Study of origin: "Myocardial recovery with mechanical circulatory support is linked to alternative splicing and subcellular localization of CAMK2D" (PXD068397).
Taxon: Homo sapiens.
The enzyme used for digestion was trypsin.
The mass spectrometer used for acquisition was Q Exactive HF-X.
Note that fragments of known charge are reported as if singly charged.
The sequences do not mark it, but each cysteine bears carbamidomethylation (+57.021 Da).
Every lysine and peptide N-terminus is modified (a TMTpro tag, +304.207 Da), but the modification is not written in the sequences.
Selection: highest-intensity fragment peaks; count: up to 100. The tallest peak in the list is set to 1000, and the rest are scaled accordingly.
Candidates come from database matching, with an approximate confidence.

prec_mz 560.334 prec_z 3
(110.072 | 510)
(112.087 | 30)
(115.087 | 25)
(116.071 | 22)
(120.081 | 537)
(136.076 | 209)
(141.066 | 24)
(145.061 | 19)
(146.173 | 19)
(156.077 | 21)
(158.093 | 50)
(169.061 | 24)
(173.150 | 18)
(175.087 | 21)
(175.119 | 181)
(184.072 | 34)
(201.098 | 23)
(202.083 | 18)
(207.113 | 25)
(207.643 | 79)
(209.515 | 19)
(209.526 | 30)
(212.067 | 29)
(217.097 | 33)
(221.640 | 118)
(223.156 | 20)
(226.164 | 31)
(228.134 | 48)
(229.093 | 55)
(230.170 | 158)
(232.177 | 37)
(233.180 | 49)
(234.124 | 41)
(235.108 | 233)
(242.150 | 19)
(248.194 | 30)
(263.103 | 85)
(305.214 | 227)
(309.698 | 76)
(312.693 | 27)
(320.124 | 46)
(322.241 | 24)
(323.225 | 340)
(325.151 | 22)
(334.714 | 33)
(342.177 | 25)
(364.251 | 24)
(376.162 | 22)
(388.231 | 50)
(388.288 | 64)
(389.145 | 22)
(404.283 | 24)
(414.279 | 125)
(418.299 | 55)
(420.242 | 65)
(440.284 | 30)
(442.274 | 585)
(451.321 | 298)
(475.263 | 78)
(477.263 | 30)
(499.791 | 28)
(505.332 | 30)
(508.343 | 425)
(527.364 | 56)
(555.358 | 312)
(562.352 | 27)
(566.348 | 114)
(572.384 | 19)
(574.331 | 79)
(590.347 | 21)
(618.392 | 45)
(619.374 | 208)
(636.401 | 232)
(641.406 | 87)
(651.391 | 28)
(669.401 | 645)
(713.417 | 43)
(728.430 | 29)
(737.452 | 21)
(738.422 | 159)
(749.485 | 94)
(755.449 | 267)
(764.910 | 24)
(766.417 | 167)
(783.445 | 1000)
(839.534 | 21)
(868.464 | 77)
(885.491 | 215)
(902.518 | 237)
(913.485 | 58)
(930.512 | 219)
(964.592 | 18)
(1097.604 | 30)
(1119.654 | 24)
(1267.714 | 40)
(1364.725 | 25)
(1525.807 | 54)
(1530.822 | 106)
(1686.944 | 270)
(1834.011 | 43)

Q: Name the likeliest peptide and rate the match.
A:
  HLNNFLQGK (99%)

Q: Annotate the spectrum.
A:
451.32 → y1
226.16 → y1++
508.34 → y2
636.40 → y3
749.49 → y4
442.27 → b1
221.64 → b1++
555.36 → b2
669.40 → b3
783.45 → b4
930.51 → b5
618.39 → y3-H2O
651.39 → b3-H2O
766.42 → b4-NH3
913.49 → b5-NH3
414.28 → a1
527.36 → a2
641.41 → a3
755.45 → a4
902.52 → a5
201.10 → internal NN-CO
228.13 → internal LN
229.09 → internal NN
242.15 → internal LQ
342.18 → internal LNN
376.16 → internal NNF
110.07 → H immonium
120.08 → F immonium
305.21 → cleaved tag

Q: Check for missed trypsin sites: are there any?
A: It has none.

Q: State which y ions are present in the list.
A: y1, y2, y3 and y4.

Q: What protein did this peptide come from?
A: Histone-lysine N-methyltransferase SETMAR (SETMAR, Q53H47), residues 629 to 637.